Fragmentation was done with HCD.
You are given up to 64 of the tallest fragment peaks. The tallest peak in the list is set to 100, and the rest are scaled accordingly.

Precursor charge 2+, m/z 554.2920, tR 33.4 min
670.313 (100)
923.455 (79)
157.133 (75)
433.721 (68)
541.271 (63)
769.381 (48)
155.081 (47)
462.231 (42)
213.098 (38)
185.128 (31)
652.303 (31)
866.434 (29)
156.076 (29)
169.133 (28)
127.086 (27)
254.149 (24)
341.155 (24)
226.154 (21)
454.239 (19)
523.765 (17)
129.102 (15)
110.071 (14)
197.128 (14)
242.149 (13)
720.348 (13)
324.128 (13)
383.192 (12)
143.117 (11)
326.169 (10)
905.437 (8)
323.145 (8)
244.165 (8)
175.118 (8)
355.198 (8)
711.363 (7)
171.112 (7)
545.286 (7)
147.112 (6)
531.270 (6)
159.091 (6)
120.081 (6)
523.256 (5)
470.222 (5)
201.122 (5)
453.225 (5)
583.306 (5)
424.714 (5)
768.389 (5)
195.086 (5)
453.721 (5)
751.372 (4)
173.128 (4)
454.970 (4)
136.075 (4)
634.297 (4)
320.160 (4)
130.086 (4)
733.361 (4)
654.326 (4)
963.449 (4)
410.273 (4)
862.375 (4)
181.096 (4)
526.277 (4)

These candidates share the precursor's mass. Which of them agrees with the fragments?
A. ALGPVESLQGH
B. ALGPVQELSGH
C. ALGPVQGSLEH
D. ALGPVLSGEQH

A, ALGPVESLQGH.

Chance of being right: 0.99
Annotated peaks:
- imm H, 110.071
- internal-GP-CO, 127.086
- internal-LG-CO, 143.117
- internal-GP, 155.081
- y1, 156.076
- a2, 157.133
- internal-PV-CO, 169.133
- internal-LG, 171.112
- internal-SL-CO, 173.128
- b2, 185.128
- y2-H2O, 195.086
- internal-PV, 197.128
- internal-SL, 201.122
- y2, 213.098
- b3, 242.149
- internal-GPV, 254.149
- y3-H2O, 323.145
- y3-NH3, 324.128
- internal-PVE, 326.169
- y3, 341.155
- internal-GPVE, 383.192
- y8-H2O 2+, 424.714
- y8 2+, 433.721
- y9-H2O 2+, 453.225
- y9-NH3 2+, 453.721
- y4, 454.239
- y9 2+, 462.231
- y5-H2O, 523.256
- y5, 541.271
- precursor-H2O 2+, 545.286
- y6-H2O, 652.303
- y6, 670.313
- y7-H2O, 751.372
- y7, 769.381
- y8, 866.434
- y9-H2O, 905.437
- y9, 923.455